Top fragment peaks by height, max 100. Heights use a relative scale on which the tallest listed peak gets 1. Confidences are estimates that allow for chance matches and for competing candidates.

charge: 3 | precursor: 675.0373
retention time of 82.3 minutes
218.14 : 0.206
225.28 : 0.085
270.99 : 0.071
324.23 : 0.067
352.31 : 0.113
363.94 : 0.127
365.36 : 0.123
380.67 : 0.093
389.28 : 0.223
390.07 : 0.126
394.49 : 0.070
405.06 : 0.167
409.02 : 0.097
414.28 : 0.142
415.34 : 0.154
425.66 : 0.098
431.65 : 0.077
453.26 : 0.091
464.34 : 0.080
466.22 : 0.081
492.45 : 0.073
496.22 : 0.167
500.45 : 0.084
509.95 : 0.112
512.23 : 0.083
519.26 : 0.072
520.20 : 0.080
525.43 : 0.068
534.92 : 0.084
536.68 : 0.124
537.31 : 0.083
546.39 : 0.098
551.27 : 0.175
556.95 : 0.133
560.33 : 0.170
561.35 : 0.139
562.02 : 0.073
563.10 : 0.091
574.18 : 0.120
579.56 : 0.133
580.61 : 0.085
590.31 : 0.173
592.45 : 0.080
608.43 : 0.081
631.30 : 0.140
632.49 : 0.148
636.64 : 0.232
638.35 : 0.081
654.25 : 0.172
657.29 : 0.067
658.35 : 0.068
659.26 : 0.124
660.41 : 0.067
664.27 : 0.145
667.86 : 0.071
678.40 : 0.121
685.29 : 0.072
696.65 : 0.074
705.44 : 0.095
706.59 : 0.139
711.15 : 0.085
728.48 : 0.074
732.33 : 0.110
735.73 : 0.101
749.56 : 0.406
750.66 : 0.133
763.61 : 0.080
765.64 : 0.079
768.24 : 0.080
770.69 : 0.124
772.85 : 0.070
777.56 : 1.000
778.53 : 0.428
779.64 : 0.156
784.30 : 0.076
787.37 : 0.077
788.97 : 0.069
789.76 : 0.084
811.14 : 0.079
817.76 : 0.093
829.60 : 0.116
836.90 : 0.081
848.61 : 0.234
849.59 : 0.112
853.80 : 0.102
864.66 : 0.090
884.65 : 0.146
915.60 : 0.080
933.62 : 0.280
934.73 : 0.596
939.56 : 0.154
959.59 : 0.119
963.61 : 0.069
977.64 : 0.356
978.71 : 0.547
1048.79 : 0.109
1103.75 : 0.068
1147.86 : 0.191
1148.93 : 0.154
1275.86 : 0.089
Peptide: TIHGGIGLVELGVPEHPVAQ (prob. 99%)
Monoisotopic mass: 2022.0898 Da
Bonds covered: 12 of 19
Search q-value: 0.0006
Specificity: one end was not made by the enzyme
Fragment assignments:
218.14  y2
324.23  a3
352.31  b3
414.28  y4
466.22  b5
551.27  y5
579.56  b6 or y11-H2O²⁺
636.64  b7
749.56  b8
750.66  b8 13C
777.56  y7
778.53  y7 13C
836.90  y17²⁺
848.61  b9
849.59  b9 13C
915.60  y9-H2O
933.62  y9
977.64  b10
1147.86  b12
1148.93  b12 13C

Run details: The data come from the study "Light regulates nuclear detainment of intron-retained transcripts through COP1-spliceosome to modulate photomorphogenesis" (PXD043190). The sample comes from Arabidopsis thaliana. The sample: genotype: DCS4 overexpression (Flag tag); treatment: immunoprecipitation bait DCS4 (Flag tag). The proteins were cleaved with trypsin. Instrument: Orbitrap Fusion, HCD. Fragment tolerance: 0.5 m/z.